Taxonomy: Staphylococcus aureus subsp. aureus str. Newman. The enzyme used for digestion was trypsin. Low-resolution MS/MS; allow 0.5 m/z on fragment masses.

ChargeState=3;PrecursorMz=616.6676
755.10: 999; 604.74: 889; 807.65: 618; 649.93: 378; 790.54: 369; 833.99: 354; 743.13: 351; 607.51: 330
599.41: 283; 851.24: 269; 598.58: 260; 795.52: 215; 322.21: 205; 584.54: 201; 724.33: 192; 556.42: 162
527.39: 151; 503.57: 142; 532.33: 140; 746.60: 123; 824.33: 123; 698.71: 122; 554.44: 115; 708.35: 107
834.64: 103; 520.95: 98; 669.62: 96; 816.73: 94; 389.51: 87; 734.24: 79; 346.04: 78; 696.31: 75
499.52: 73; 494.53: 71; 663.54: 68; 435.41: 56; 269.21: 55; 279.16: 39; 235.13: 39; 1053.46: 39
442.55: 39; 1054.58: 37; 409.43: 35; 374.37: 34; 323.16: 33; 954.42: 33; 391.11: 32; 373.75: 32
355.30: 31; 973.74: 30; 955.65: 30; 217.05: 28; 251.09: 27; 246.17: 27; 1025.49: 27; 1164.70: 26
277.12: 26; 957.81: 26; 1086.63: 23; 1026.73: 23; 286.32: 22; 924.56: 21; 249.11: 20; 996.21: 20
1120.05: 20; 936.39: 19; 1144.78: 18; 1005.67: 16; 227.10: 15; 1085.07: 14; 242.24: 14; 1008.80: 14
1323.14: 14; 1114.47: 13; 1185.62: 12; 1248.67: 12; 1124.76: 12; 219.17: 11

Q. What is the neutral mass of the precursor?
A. 1846.981 Da [(m/z − 1.00728) × 3].

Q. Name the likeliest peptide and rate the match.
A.
- HLNKPFFIGIMPIASY (prob. 99%)

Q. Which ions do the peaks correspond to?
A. 269.21 y2, 322.21 y3-H2O, 499.52 b8++, 532.33 y5-H2O, 556.42 b15+++ or y10++, 584.54 b10++, 649.93 b11++, 698.71 b12++, 755.10 b13++, 790.54 b14++, 833.99 b15++, 851.24 y8